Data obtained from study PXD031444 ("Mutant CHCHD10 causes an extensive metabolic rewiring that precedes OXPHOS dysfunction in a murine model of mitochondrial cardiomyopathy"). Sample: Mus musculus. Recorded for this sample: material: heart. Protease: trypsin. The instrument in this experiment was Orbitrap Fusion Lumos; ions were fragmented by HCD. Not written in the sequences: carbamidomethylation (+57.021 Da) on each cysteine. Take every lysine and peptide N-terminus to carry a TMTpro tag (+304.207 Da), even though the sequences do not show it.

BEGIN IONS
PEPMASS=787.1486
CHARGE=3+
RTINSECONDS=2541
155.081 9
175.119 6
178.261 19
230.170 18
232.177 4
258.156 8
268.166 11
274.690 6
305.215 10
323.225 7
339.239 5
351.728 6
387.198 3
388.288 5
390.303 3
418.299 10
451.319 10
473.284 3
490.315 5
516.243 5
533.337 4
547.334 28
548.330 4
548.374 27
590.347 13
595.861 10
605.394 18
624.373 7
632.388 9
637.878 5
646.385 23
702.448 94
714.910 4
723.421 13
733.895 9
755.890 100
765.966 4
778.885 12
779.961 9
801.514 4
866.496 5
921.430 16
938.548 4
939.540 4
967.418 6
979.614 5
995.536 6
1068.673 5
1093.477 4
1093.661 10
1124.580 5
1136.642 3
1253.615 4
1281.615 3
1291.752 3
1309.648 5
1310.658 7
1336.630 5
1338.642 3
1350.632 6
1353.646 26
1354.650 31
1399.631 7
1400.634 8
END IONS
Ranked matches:
  GKANNPTPGLVPGPK	high
Elemental formula: C88[13C]21H182N22[15N]6O28 | Calculated monoisotopic mass: 2358.4205 Da | Precursor mass error: +1.5 ppm | Explained intensity: 41% | Bond coverage: 10 of 14 | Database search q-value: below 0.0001 | Organism: Mus musculus | Observed mass: 2358.424 Da | Residues whose order the peaks leave open: G1-N4, P8-G9
Peak annotations:
| m/z | ion |
|---|---|
| 451.319 | y1 +K |
| 548.374 | y2 +P |
| 274.690 | y2++ |
| 605.394 | y3 +G |
| 702.448 | y4 +P |
| 351.728 | y4++ |
| 801.514 | y5 +V |
| 1068.673 | y8 +PGL |
| 979.614 | b4 |
| 490.315 | b4++ |
| 1093.661 | b5 +N |
| 547.334 | b5++ |
| 595.861 | b6++ +P |
| 1291.752 | b7 +T |
| 646.385 | b7++ |
| 723.421 | b9++ +PG |
| 779.961 | b10++ +L |
| 714.910 | b9-NH3++ |
| 268.166 | int(PGL) |
| 305.215 | intact tag |